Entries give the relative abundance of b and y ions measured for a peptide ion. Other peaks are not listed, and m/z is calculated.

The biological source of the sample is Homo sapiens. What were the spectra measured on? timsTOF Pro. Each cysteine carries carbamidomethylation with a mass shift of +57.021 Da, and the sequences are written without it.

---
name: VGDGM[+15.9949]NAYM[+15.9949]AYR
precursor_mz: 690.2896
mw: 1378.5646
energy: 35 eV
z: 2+
productMz: [272.124,329.146,409.219,556.255,661.261,719.318,790.355,904.398,1108.455,1280.503]
int: [913,104,200,478,374,1000,226,330,191,730]
ion: ["b3","b4","y3","y4","b7","y5","y6","y7","y9","y11"]

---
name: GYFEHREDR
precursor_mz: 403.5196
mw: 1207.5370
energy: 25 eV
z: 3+
productMz: [288.148,290.146,356.678,419.188,421.199,494.733,576.265]
int: [302,440,512,335,761,1000,287]
ion: ["y4^2","y2","y5^2","y3","y6^2","y7^2","y8^2"]

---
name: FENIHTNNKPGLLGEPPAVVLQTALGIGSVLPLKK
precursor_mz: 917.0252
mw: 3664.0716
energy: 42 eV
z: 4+
productMz: [391.161,485.345,562.874,598.429,641.304,683.349,697.497,739.891,768.402,784.529,832.923,841.551,954.635,965.495,1001.127,1011.656,1015.029,1064.563,1098.533,1121.105]
int: [392,635,986,567,716,459,635,554,757,1000,959,365,135,838,892,743,608,824,554,189]
ion: ["b3","y4","y11^2","y5","b5","b12^2","y6","b13^2","b14^2","y7","b15^2","y8","y9","b18^2","y20^2","y10","b19^2","b20^2","b9","b21^2"]